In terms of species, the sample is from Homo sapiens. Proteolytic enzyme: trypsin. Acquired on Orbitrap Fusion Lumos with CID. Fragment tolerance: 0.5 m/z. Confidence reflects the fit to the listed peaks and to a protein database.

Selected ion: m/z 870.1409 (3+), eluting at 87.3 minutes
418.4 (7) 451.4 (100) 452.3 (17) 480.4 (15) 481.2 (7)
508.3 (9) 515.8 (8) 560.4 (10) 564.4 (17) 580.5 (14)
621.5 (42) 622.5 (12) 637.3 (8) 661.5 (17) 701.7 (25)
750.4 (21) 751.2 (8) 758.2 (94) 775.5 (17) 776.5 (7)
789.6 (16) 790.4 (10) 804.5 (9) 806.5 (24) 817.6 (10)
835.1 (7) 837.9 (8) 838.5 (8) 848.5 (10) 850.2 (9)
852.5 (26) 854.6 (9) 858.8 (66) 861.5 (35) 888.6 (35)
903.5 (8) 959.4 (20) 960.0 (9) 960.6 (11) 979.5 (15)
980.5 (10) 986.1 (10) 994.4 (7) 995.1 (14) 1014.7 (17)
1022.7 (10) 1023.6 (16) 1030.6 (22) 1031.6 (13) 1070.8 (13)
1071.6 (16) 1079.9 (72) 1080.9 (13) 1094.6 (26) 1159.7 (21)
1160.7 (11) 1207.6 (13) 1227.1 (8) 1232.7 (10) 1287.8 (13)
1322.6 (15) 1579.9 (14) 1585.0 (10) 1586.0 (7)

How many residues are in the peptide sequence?
Peptide length = 19 residues.

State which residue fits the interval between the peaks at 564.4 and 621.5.
A gap of 57.1 fits glycine (G), residue mass 57.0.

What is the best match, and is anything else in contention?
[TMTpro]-ALASQIAAEQNLDNDEGLK[TMTpro] - confident

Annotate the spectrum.
451.4 is y1+ | 564.4 is y2+ | 621.5 is y3+ | 750.4 is y4+ | 979.5 is y6+ | 1094.6 is y7+ | 1207.6 is y8+ | 661.5 is y9++ | 790.4 is y11++ | 560.4 is b3+ | 775.5 is b5+ | 888.6 is b6+ | 480.4 is b7++ | 1030.6 is b8+ | 515.8 is b8++ | 1159.7 is b9+ | 580.5 is b9++ | 1287.8 is b10+ | 701.7 is b11++ | 758.2 is b12++ | 994.4 is b16++ | 1079.9 is b18++ | 848.5 is y5-NH3+ | 806.5 is b13-H2O++ | 1070.8 is b18-H2O++ | 452.3 is y1+ iso1 | 622.5 is y3+ iso1 | 776.5 is b5+ iso1 | 980.5 is y6+ iso1 | 1031.6 is b8+ iso1 | 1160.7 is b9+ iso1

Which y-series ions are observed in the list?
y1, y2, y3, y4, y6, y7, y8, y9 and y11.